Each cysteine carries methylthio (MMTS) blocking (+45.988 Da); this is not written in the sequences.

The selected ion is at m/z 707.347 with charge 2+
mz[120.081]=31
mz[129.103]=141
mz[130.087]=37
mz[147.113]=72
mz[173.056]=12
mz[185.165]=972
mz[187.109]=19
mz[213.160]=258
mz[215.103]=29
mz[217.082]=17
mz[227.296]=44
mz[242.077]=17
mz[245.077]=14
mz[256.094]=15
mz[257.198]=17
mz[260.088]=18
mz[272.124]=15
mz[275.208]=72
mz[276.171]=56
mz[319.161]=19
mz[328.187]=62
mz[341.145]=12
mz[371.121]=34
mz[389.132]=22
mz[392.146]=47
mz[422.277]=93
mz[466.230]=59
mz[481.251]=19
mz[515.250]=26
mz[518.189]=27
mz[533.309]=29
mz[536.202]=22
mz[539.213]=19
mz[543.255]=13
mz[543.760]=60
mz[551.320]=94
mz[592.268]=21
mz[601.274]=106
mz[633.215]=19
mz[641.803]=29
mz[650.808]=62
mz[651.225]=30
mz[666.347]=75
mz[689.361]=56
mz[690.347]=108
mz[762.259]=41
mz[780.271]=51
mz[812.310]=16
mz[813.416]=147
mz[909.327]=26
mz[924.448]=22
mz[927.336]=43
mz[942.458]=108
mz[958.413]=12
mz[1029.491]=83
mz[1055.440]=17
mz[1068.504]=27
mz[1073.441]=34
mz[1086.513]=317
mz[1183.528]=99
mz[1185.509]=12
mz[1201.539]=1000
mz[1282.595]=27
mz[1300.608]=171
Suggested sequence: IVDGSEFDEFKK (confidence 0.99)
Modified residues: none
Molecular formula: C64H96N14O22
Intensity explained: 84%
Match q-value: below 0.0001
Peak assignments: y1 = 147.113, y2 = 275.208, y3 = 422.277, y4 = 551.320, y5 = 666.347, y6 = 813.416, y7 = 942.458, y8 = 1029.491, y8++ = 515.250, y9 = 1086.513, y9++ = 543.760, y10 = 1201.539, y11 = 1300.608, y11++ = 650.808, b2 = 213.160, b3 = 328.187, y1-H2O = 129.103, y1-NH3 = 130.087, y2-H2O = 257.198, y4-H2O = 533.309, y7-H2O = 924.448, y9-H2O = 1068.504, y10-H2O = 1183.528, y10-H2O++ = 592.268, y11-H2O = 1282.595, y11-H2O++ = 641.803, a2 = 185.165, int. DG = 173.056, int. VD-CO = 187.109, int. VD = 215.103, int. SE = 217.082, int. DGS-H2O = 242.077, int. DE = 245.077, int. DGS = 260.088, int. VDG = 272.124, int. FK = 276.171, int. DGSE = 389.132, int. EFD = 392.146, int. FDEF = 539.213, imm F = 120.081

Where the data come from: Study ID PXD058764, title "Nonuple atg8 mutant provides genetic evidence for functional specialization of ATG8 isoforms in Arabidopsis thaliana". The material is from Arabidopsis thaliana. The sample: strain: Col-0; material: seedlings, 7-day-old; extract: streptavidin pull-down of biotinylated proteins, on-bead trypsin digest. For digestion, trypsin was used. MS2 spectra: HCD, acquired on Orbitrap Exploris 480.